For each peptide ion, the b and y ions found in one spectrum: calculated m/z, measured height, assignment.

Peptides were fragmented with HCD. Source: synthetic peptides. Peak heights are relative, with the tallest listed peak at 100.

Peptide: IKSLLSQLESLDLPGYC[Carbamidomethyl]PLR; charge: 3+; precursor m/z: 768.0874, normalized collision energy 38
175.119 10 = y1; 242.186 4 = b2; 288.203 1 = y2
329.218 3 = b3; 385.256 15 = y3; 431.716 31 = y7 2+
442.302 5 = b4; 545.286 12 = y4; 555.386 5 = b5
642.419 3 = b6; 664.377 1 = b12 2+; 708.350 10 = y5
710.350 1 = y12 2+; 765.371 34 = y6; 770.477 7 = b7
862.424 100 = y7; 883.561 4 = b8; 975.508 10 = y8
1012.604 3 = b9; 1090.535 9 = y9; 1099.636 2 = b10
1203.619 2 = y10; 1290.651 2 = y11; 1327.747 5 = b12
1419.694 1 = y12

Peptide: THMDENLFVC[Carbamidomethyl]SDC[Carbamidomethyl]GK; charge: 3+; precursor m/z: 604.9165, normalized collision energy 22
147.113 3 = y1; 204.134 2 = y2; 363.631 22 = y6 2+
364.165 3 = y3; 364.637 5 = b6 2+; 413.165 34 = y7 2+
421.179 30 = b7 2+; 479.192 9 = y4; 486.699 19 = y8 2+
494.713 30 = b8 2+; 544.247 13 = b9 2+; 566.224 27 = y5
624.263 2 = b10 2+; 726.255 100 = y6; 728.267 47 = b6
825.323 83 = y7; 841.351 94 = b7; 972.391 32 = y8
988.419 54 = b8; 1087.488 10 = b9

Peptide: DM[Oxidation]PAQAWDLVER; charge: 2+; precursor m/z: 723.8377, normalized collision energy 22
175.119 2 = y1; 263.070 27 = b2; 304.162 3 = y2
360.122 2 = b3; 403.230 3 = y3; 431.159 9 = b4
508.762 2 = y8 2+; 516.314 3 = y4; 559.218 5 = b5
592.807 100 = y10 2+; 630.255 5 = b6; 631.341 5 = y5
666.324 3 = y11 2+; 816.334 2 = b7; 817.420 11 = y6
888.457 42 = y7; 1016.516 13 = y8; 1087.553 2 = y9
1184.606 51 = y10

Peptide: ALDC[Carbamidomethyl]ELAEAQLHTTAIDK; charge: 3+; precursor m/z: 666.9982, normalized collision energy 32
147.113 39 = y1; 185.128 100 = b2; 262.140 51 = y2
300.155 36 = b3; 375.224 7 = y3; 393.211 6 = y7 2+
446.261 9 = y4; 547.309 20 = y5; 549.301 35 = y10 2+
589.229 23 = b5; 613.822 24 = y11 2+; 648.356 40 = y6
649.341 96 = y12 2+; 676.319 20 = b12 2+; 705.883 50 = y13 2+
770.404 38 = y14 2+; 785.415 60 = y7; 850.420 29 = y15 2+
898.499 36 = y8; 907.933 42 = y16 2+; 964.475 8 = y17 2+
1026.558 23 = y9; 1097.595 54 = y10; 1226.638 33 = y11
1297.675 38 = y12; 1410.759 6 = y13

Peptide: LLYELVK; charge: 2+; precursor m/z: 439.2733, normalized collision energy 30
147.113 21 = y1; 227.175 21 = b2; 246.181 15 = y2
359.265 16 = y3; 488.308 13 = y4; 651.371 100 = y5
764.455 46 = y6